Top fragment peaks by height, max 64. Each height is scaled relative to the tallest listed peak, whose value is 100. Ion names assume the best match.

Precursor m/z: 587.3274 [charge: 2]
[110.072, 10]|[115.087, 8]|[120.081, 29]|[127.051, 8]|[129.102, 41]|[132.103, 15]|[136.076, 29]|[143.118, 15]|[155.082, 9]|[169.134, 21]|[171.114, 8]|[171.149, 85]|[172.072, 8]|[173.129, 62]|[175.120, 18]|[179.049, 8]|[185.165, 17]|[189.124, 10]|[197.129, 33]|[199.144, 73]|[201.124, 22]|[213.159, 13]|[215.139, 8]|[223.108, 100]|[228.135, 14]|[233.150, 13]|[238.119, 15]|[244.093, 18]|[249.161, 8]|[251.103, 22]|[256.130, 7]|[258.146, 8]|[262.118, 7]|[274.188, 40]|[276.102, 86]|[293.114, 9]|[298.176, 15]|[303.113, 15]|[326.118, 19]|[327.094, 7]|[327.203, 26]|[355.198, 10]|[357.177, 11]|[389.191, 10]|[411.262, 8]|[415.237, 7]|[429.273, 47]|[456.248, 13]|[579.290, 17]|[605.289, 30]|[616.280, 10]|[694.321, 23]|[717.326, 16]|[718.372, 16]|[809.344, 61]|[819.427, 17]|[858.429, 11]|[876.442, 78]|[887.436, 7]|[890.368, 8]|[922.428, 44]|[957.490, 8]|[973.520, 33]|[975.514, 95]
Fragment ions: 175.120 (y1) | 274.188 (y2) | 605.289 (y5) | 718.372 (y6) | 819.427 (y7) | 876.442 (y8) | 975.514 (y9) | 199.144 (b2) | 858.429 (y8-H2O) | 171.149 (a2) | 258.146 (internal-VGT)
Hits:
1. VVVGTITDDVR: 99%
Modifications: none | Elemental formula: C50H88N14O18 | Calculated monoisotopic mass: 1172.6401 Da | Precursor mass error: +0.1 ppm | Matched intensity: 30% | Backbone bonds with an ion: 7 of 10 | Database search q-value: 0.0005 | Source protein: Ribosomal protein L18 (rpl18, Q6DGL0) | Species: Danio rerio | Observed mass: 1172.640 Da

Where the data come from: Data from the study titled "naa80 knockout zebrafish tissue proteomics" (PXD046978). The biological material was derived from Danio rerio. Tissue lysis in NP-40 buffer, reduction/alkylation, protein aggregation capture on magnetic beads, trypsin/LysC digestion, C18 desalting; nanoLC 50 cm C18, 195 min gradient, Orbitrap Exploris 480 DDA Top15 HCD. Proteins were subjected to digestion with trypsin. Run on Orbitrap Exploris 480, fragmented with HCD.